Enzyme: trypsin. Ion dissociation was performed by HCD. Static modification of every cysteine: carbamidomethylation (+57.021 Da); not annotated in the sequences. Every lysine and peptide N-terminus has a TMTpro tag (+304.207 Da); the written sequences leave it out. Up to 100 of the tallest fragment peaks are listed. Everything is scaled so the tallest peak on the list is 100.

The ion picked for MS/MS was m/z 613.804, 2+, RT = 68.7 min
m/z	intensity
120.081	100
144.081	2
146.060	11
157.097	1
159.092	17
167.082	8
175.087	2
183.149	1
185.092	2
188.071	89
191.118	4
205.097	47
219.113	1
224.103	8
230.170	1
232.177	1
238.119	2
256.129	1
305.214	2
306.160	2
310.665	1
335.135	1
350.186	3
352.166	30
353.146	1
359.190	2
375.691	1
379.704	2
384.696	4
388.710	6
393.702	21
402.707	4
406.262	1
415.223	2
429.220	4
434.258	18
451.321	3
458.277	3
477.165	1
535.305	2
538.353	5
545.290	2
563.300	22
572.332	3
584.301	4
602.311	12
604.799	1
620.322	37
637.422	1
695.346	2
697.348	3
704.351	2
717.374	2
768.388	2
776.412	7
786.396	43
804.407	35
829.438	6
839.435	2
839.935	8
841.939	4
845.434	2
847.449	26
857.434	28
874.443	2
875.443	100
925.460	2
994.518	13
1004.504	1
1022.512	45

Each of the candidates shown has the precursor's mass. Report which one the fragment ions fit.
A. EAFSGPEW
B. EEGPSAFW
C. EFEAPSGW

Answer: B, EEGPSAFW. The b and y ion matches total 3 for A, 9 for B and 3 for C.

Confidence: secure, 99%
Fragment annotation:
120.081,imm F
157.097,int PS-CO
159.092,imm W
167.082,int PS-H2O
185.092,int PS
191.118,int AF-CO
205.097,y1
219.113,int AF
238.119,int PSA-H2O
256.129,int PSA
305.214,cleaved tag
352.166,y2
406.262,a1
434.258,b1
535.305,a2
545.290,b2-H2O
563.300,b2
602.311,b3-H2O
604.799,p-H2O^2+
620.322,b3
717.374,b4
776.412,a5
786.396,b5-H2O
804.407,b5
847.449,a6
857.434,b6-H2O
875.443,b6
994.518,a7
1004.504,b7-H2O
1022.512,b7